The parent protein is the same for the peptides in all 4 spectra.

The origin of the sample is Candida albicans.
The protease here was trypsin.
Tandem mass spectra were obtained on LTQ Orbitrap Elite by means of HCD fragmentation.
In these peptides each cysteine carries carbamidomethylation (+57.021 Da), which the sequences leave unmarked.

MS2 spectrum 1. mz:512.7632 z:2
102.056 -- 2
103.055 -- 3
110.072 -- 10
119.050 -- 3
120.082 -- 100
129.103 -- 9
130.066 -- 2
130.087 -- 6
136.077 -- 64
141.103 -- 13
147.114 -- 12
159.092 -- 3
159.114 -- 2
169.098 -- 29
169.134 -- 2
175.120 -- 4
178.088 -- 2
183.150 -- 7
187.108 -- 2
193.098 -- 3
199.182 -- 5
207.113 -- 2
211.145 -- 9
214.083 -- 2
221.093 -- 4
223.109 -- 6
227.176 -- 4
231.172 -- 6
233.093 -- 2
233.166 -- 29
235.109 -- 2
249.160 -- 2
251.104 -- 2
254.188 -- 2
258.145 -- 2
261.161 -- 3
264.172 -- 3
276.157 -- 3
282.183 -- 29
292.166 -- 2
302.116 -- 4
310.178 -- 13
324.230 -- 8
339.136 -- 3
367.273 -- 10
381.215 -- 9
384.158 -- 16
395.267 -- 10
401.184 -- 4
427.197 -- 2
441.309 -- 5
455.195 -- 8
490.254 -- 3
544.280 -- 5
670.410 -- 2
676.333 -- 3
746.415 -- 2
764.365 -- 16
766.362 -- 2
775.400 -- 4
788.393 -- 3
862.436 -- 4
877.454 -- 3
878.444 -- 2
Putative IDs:
1) FLGYYAYK - secure, 99%
Fragment ions: 120.082: F immonium; 136.077: Y immonium; 233.166: a2; 764.365: y6; 384.158: internal-GYY; 310.178: y2; 147.114: y1; 129.103: y1-H2O; 381.215: y3; 455.195: internal-GYYA; 130.087: y1-NH3; 544.280: y4; 221.093: internal-GY; 877.454: y7; 261.161: b2; 193.098: internal-GY-CO; 207.113: internal-YA-CO; 235.109: internal-YA; 292.166: y2-H2O

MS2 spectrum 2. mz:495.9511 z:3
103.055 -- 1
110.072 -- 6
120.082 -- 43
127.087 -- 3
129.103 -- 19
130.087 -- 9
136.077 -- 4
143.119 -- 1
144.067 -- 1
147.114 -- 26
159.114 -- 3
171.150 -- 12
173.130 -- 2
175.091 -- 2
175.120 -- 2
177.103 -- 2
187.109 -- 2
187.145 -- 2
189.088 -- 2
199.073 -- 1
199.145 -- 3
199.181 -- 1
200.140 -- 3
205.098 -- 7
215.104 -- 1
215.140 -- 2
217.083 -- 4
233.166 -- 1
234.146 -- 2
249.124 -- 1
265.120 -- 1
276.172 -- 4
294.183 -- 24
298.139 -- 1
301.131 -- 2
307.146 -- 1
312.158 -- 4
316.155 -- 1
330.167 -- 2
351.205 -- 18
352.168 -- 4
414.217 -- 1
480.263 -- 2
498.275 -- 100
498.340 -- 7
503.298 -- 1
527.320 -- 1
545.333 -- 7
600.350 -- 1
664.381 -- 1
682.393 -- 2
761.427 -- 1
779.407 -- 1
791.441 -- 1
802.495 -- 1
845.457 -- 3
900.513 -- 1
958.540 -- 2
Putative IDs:
1) VVDTLIYHPTLSK - secure, 99%
Fragment ions: 147.114: y1; 129.103: y1-H2O; 171.150: a2; 130.087: y1-NH3; 545.333: y5; 110.072: H immonium; 312.158: internal-DTL-H2O; 136.077: Y immonium; 845.457: y7; 199.145: b2; 330.167: internal-DTL; 234.146: y2; 958.540: y8; 682.393: y6; 664.381: y6-H2O; 316.155: internal-VDT; 414.217: internal-IYH; 298.139: internal-VDT-H2O; 527.320: y5-H2O

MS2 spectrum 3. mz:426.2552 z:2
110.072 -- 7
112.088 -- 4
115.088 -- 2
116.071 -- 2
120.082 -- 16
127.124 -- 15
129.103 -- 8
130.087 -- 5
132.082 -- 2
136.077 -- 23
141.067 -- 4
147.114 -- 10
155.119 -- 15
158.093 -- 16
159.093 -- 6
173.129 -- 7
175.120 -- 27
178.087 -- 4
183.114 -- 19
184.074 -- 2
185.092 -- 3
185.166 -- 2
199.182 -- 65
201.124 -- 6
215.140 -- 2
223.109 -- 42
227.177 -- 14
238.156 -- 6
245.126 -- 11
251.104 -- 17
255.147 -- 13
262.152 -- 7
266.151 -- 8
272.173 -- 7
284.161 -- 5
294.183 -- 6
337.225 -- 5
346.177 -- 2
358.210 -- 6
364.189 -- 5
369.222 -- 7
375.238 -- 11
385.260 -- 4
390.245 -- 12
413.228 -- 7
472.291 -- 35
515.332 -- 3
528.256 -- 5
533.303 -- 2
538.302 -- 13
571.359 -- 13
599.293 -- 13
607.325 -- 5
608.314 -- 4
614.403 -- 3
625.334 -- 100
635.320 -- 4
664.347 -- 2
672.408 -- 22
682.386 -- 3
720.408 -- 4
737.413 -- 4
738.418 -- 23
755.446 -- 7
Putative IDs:
1) LLSYLSR - secure, 99%
Fragment ions: 625.334: y5; 199.182: a2; 223.109: internal-SY-CO; 175.120: y1; 738.418: y6; 136.077: Y immonium; 183.114: internal-LS-H2O; 251.104: internal-SY; 158.093: y1-NH3; 227.177: b2; 538.302: y4; 375.238: y3; 245.126: y2-NH3; 173.129: internal-LS-CO; 262.152: y2; 358.210: y3-NH3; 201.124: internal-LS; 607.325: y5-H2O; 364.189: internal-LSY; 720.408: y6-H2O; 112.088: R-NH3 immonium; 346.177: internal-LSY-H2O

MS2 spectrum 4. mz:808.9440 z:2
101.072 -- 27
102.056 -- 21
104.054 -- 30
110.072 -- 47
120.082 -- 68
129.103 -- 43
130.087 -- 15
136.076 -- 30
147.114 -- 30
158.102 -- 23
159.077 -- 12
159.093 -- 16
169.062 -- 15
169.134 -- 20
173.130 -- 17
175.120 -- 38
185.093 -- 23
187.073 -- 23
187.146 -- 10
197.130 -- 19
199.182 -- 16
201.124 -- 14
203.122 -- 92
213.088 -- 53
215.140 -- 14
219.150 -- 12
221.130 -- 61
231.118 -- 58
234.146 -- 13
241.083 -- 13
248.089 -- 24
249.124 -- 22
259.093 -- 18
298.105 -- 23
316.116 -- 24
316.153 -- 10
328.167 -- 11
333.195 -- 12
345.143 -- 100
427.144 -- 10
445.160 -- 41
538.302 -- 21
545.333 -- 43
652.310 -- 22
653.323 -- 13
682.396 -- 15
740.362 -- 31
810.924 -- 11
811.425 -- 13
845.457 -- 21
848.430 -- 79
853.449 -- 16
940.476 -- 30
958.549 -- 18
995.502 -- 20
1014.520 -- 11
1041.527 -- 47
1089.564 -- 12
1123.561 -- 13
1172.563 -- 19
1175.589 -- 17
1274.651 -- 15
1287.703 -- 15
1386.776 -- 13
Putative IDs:
1) MVVDTLIYHPTLSK - secure, 99%
Fragment ions: 203.122: a2; 231.118: b2; 110.072: H immonium; 545.333: y5; 129.103: y1-H2O; 104.054: M immonium; 136.076: Y immonium; 147.114: y1; 845.457: y7; 958.549: y8; 682.396: y6; 130.087: y1-NH3; 1287.703: y11; 1386.776: y12; 234.146: y2; 316.153: internal-VDT

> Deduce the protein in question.
Pex11p (PEX11, A0A1D8PQD7).

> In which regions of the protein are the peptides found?
MVVDTLIYHPTLSK (1-14), VVDTLIYHPTLSK (2-14), LLSYLSR (31-37), FLGYYAYK (38-45).

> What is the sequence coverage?
The sequence coverage is 29 of 245 residues, equal to 12%.